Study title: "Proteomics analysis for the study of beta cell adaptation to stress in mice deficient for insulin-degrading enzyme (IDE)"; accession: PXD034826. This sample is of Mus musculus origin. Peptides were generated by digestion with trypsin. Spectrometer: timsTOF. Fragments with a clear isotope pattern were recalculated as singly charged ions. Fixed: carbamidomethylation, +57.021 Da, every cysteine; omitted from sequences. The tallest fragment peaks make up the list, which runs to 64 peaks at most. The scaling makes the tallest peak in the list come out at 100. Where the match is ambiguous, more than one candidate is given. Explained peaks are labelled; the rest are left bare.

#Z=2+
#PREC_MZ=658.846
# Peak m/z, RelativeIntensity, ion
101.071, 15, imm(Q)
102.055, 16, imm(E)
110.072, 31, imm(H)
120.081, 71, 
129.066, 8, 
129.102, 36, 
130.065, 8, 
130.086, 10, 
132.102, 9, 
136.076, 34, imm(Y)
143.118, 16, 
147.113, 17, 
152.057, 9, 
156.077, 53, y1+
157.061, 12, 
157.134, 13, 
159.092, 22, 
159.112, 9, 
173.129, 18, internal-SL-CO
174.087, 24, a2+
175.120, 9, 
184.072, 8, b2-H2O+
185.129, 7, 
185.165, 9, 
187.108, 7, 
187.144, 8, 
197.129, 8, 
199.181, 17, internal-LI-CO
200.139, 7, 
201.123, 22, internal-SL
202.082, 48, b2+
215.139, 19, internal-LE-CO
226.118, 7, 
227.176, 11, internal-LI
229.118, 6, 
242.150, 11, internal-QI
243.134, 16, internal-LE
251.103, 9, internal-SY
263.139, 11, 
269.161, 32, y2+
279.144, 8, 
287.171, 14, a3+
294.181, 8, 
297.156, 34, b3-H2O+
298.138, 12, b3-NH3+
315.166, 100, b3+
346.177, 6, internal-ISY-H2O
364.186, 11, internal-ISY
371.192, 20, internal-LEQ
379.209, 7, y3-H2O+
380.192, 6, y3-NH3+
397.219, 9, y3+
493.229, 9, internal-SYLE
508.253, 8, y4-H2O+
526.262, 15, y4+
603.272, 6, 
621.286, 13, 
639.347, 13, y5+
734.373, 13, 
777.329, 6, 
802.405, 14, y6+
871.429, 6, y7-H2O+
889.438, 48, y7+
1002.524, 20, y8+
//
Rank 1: NSLISYLEQIH
ID confidence: high
Calculated mass: 1315.6772 Da; Backbone bonds with an ion: 9 of 10; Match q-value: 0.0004; From protein: Carboxypeptidase E (Cpe, Q00493); Location: 363-373; Organism: Mus musculus; Termini: one end was not made by the enzyme; Residues whose order the peaks leave open: N1-S2